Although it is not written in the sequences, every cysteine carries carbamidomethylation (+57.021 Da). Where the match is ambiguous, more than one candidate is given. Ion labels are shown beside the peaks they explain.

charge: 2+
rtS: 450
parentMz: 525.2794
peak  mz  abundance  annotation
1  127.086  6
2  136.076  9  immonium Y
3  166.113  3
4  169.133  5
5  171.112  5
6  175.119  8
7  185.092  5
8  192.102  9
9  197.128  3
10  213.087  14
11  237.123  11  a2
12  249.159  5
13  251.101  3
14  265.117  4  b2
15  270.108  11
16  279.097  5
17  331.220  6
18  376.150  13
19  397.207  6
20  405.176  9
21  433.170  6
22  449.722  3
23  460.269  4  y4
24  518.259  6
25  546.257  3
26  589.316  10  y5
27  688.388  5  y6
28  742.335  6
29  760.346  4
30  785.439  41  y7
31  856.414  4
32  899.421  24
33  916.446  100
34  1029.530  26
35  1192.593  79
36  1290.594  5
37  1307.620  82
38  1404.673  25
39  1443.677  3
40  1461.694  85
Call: YTPVEAIEK
Estimated probability: 90%
Matched intensity: 13% | Bonds covered: 4 of 8 | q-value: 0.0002 | Residues whose order the peaks leave open: Y1-T2, A6-K9

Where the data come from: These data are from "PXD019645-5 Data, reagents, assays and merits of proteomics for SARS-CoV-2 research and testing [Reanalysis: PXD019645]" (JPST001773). Digestion was done with trypsin. Tandem mass spectra were obtained on Orbitrap Fusion Lumos.